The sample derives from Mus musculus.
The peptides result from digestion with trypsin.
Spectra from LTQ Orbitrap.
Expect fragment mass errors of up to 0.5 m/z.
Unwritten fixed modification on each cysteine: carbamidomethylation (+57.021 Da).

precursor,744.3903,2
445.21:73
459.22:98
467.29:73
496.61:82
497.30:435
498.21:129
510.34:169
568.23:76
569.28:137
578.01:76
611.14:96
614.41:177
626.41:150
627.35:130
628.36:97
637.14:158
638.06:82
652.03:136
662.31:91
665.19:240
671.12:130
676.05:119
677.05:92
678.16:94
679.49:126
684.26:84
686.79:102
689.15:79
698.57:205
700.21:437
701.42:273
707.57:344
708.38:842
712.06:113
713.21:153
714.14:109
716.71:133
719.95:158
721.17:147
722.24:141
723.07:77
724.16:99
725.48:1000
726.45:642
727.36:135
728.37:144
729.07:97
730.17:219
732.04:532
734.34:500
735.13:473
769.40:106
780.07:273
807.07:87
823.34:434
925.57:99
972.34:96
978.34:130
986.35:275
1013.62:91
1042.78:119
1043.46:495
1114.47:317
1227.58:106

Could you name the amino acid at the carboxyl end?
Arginine (R).

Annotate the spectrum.
y6 (708.38); y9 (1043.46); y7 (823.34); y10 (1114.47); y8 (986.35); b6 (665.19); y11++ (614.41); y4 (510.34); b9 (978.34); y11 (1227.58); y5 (611.14); b4 (445.21)

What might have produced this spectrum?
LFLAGYDPTPTMR[+6.0201]
ID confidence: 99%

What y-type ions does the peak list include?
y4, y5, y6, y7, y8, y9, y10 and y11.

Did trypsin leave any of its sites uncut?
Missed sites: 0.

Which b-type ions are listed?
b4, b6 and b9.